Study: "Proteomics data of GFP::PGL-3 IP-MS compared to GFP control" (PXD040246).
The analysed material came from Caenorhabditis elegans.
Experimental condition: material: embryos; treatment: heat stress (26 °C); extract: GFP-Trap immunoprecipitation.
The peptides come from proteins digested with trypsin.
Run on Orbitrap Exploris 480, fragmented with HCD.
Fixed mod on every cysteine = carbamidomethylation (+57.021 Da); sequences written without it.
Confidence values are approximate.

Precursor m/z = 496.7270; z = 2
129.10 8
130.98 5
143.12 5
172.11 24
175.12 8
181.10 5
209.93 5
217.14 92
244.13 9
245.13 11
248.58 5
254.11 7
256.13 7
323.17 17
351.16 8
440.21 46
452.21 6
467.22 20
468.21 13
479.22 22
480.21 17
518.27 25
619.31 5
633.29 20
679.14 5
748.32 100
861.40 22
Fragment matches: 175.12 -> y1 +R, 518.27 -> y5, 633.29 -> y6 +D, 748.32 -> y7 +D, 861.40 -> y8 +I, 245.13 -> b2 +MI, 217.14 -> a2
Suggested sequence: MIDDSQAGR - 99%
Modifications: none
Chemical formula: C38H65N13O16S
Theoretical neutral mass: 991.4393 Da
Error: +0.2 ppm
Share of listed intensity explained: 54%
Bonds covered: 5 of 8
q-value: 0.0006
Protein's organism: Caenorhabditis elegans
Order taken from the database: S5-G8